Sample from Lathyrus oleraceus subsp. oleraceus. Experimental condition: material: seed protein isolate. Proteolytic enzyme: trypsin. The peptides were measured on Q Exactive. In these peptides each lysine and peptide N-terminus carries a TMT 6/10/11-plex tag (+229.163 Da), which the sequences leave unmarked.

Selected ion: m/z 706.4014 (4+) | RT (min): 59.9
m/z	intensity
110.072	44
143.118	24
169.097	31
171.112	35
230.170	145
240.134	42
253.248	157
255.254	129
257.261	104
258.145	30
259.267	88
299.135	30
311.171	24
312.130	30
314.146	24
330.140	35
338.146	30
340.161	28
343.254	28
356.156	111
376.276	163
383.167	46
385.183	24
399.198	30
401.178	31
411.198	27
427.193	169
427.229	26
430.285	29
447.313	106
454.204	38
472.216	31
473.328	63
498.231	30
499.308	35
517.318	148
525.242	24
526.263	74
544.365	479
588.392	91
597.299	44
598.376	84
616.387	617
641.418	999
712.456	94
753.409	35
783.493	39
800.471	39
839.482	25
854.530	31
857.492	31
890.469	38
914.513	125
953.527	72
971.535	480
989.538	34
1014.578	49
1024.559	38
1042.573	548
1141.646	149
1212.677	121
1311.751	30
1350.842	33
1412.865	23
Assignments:
internal AV-CO 143.12
internal AP 169.10
internal AV 171.11
whole tag 230.17
internal AAP 240.13
internal AVS 258.15
internal PSGG 299.14
internal AAAP 311.17
b(1) 343.25
internal PSGGG 356.16
y(1) 376.28
internal PSGGGA 427.19
b(2) 430.29
y(2) 447.31
b(3)-H2O 499.31
b(3) 517.32
y(3) 544.37
a(4) 588.39
b(4)-H2O 598.38
b(4) 616.39
y(4) 641.42
y(5) 712.46
y(6) 783.49
b(6) 800.47
b(7)-H2O 839.48
y(7) 854.53
b(7) 857.49
b(8) 914.51
b(9)-H2O 953.53
b(9) 971.54
a(10) 1014.58
b(10)-H2O 1024.56
b(10) 1042.57
b(11) 1141.65
b(12) 1212.68
b(13) 1311.75
Sequences that fit: {"LSSVPSGGGAVAVSAVSGGGAAAAAPPAK": 0.99}
Theoretical neutral mass: 2821.5704 Da; Backbone bonds with an ion: 19 of 28; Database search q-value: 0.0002; Species: Pisum sativum; Precursor neutral mass: 2821.576 Da